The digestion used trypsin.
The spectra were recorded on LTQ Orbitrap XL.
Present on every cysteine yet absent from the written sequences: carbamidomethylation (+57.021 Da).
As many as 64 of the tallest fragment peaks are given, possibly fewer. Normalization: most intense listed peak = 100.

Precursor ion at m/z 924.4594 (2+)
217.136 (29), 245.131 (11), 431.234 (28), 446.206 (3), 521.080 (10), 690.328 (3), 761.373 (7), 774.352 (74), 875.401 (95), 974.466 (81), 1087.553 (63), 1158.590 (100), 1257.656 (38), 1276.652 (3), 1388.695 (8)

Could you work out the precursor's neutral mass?
From (m/z − 1.00728) × 2 we get 1846.904 Da.

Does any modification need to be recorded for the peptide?
Negative.

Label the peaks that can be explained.
431.234: y4
774.352: y7
875.401: y8
974.466: y9
1087.553: y10
1158.590: y11
1257.656: y12
1388.695: y13
245.131: b2
690.328: b7
217.136: a2

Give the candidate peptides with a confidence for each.
MIAGSMVALVTPMDAQGR, secure

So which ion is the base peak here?
The peak at m/z 1158.590 is the ion y11, which here means the last 11 residues (ALVTPMDAQGR), charge 1+.

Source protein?
4-hydroxy-tetrahydrodipicolinate synthase (dapA, Q88NH2), residues 1 to 18.

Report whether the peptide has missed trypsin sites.
Zero missed sites.